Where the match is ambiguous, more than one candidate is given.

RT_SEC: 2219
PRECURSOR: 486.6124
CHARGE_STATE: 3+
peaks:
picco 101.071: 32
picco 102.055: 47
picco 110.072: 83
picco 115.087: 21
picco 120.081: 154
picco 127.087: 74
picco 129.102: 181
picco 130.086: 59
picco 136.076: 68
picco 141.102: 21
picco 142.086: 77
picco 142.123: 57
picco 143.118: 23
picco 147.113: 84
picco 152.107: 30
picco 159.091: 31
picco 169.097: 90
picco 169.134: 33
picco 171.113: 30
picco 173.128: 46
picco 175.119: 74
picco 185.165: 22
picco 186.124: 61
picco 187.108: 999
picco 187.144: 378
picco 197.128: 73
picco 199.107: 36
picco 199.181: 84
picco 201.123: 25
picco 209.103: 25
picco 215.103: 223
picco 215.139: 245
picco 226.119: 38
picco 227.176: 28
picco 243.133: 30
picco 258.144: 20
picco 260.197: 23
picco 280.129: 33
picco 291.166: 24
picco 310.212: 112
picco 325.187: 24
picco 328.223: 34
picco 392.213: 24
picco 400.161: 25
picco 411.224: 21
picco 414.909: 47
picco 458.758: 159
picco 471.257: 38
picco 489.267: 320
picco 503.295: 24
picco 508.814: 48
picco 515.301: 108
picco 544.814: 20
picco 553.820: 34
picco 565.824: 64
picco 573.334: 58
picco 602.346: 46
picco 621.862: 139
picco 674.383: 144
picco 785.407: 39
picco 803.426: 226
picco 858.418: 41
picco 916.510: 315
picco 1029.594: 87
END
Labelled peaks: {"147.113": "y1+ +K", "291.166": "y3+ +GS", "392.213": "y4+ +T", "489.267": "y5+ +P", "674.383": "y6+ +K[+57.0215]", "803.426": "y7+ +E", "916.510": "y8+ +I", "458.758": "y8++", "1029.594": "y9+ +I", "515.301": "y9++", "565.824": "y10++ +T", "215.103": "b2+ +DV", "129.102": "y1-H2O+", "130.086": "y1-NH3+", "471.257": "y5-H2O+", "411.224": "b4-H2O+", "187.108": "a2+", "171.113": "int(PT-CO)", "187.144": "int(LT-CO)", "197.128": "int(LT-H2O)", "199.107": "int(PT)", "199.181": "int(II-CO)", "215.139": "int(LT)", "227.176": "int(II)", "243.133": "int(IE)", "310.212": "int(LTI-H2O)", "328.223": "int(LTI)", "102.055": "immonium E"}
Interpretation: DVLTIIEK[+57.0215]PTGSK
Posterior probability: 0.90
Lower-ranked matches: n/a
Modified residues: carbamidomethylation on K8; Formula: C64H112N16O22; Precursor neutral mass: 1456.815 Da

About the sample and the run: The proteins were cleaved with trypsin. Note that the instrument was Q Exactive HF-X.